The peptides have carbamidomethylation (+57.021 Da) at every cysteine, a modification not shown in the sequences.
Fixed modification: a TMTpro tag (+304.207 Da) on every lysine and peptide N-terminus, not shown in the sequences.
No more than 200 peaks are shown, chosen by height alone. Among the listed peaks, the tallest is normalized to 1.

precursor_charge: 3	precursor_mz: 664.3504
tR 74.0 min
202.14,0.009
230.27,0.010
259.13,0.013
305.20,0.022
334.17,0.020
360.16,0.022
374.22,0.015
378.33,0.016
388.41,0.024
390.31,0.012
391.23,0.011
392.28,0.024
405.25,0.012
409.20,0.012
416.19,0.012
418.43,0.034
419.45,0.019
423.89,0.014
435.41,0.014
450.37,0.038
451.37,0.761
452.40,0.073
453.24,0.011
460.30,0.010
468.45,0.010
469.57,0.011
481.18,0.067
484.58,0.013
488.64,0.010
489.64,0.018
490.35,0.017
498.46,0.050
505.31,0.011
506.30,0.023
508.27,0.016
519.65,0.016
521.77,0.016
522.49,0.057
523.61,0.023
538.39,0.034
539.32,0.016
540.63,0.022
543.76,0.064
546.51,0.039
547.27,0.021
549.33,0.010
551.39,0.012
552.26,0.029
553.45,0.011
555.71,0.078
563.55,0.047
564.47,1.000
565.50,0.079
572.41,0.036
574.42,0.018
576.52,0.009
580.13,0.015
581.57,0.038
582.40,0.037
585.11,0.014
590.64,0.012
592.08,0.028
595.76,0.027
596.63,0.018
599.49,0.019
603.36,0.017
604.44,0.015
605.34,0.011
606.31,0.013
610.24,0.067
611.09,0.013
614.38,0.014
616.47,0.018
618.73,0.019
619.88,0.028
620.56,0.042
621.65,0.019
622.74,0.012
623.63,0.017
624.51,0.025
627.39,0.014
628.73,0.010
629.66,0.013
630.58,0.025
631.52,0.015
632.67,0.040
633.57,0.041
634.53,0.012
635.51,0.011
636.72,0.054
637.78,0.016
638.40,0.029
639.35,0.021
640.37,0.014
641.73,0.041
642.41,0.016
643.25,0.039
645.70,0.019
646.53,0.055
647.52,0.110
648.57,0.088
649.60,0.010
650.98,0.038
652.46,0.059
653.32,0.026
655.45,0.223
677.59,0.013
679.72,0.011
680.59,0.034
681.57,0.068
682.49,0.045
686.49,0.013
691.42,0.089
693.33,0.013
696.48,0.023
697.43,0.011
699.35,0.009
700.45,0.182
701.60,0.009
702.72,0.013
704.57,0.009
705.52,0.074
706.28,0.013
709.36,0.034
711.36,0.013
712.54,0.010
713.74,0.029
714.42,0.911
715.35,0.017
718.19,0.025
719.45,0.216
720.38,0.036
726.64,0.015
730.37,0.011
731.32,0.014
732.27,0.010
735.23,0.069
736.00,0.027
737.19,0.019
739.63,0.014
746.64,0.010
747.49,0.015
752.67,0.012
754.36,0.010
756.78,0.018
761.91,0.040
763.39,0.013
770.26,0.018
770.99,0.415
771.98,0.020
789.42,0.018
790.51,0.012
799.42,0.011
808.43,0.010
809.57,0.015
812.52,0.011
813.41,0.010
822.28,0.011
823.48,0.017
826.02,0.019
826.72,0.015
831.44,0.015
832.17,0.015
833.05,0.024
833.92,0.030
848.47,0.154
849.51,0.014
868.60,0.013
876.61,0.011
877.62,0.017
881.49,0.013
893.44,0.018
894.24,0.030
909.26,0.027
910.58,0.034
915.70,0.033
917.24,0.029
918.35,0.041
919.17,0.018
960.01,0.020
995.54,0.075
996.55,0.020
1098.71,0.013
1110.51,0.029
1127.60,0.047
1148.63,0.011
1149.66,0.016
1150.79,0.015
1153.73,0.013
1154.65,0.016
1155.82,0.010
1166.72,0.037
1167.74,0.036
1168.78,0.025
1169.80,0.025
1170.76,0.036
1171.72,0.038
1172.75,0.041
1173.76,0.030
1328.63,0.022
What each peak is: 451.37 (y1) | 564.47 (y2) | 572.41 (y6^2) | 392.28 (b1) | 506.30 (b2) | 719.45 (b4) | 848.47 (b5) | 995.54 (b6) | 1110.51 (b7) | 1328.63 (b8) | 714.42 (b9^2) | 770.99 (b10^2) | 646.53 (y3-NH3) | 691.42 (a4) | 452.40 (y1 isotope) | 565.50 (y2 isotope) | 720.38 (b4 isotope) | 849.51 (b5 isotope)
ID: SNNVEM(ox)DW(diox)VLK
How sure: 0.90
Next best: none
PTMs: oxidation on M6 and dioxidation on W8
Molecular formula: C74[13C]14H141N17[15N]4O28S
Monoisotopic mass: 1990.0327 Da
Error: -1.7 ppm
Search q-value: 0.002
Protein: Heterogeneous nuclear ribonucleoprotein H (HNRNPH1, P31943)
Protein's organism: Homo sapiens

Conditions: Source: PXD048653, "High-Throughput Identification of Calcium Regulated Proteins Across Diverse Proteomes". The biological material was derived from Homo sapiens. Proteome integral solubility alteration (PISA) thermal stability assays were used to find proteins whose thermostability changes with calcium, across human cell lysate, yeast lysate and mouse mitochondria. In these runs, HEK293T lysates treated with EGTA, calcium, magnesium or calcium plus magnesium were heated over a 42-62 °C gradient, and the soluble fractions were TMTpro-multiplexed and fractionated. The sample: strain: HEK293T; material: cell lysate, soluble fraction after heating; treatment: thermal gradient 42-62 °C (PISA); fraction: 3. Digestion of the proteins employed trypsin. Mass spectrometer: Orbitrap Eclipse. Fragmentation method: CID. MS2 resolution: low (0.5 m/z tolerance).